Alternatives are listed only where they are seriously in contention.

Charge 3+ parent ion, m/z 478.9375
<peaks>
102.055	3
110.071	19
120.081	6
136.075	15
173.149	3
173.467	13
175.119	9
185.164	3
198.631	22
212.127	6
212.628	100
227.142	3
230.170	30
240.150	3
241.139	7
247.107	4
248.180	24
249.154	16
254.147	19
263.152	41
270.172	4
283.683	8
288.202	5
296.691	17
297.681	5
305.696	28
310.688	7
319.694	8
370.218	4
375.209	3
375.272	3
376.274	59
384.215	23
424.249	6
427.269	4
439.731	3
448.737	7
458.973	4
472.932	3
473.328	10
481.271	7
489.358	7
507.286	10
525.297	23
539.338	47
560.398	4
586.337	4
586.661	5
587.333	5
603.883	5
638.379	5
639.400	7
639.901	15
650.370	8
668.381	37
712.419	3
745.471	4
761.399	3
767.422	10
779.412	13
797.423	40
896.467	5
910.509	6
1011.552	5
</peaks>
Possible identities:
* [TMT6plex]-H[Carbamidomethyl]TLEEYK[TMT6plex], probability 0.90
Elemental formula: C59[13C]8H105N13[15N]2O19; Monoisotopic mass: 1433.7920 Da; Precursor error: -0.9 ppm; Backbone bonds with an ion: 6 of 6; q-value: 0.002; Order not fixed by the main ion series: none
Fragment assignments: imm(E) (102.06), imm(H) (110.07), imm(Y) (136.08), b1++ (212.63), cleaved tag (230.17), b2-H2O++ (254.15), b2++ (263.15), y2++ (270.17), b3-H2O++ (310.69), b3++ (319.69), b4-H2O++ (375.21), y1+ (376.27), b4++ (384.22), b1+ (424.25), b5-H2O++ (439.73), b5++ (448.74), parent-H2O+++ (472.93), b2-H2O+ (507.29), b2+ (525.30), y2+ (539.34), b3+ (638.38), y3-H2O+ (650.37), y3+ (668.38), b4+ (767.42), y4-H2O+ (779.41), y4+ (797.42), b5+ (896.47), y5+ (910.51), y6+ (1011.55)

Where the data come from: The sample originates from Thermochaetoides thermophila. Sample details: strain: CGMCC 3.17990; material: mycelium; medium: CCM medium; time: 3 days growth; temperature: 30, 50 and 55 °C mixed in one TMT set; fraction: 12. The proteins underwent trypsin digestion. Instrument and fragmentation method: Q Exactive Plus, HCD.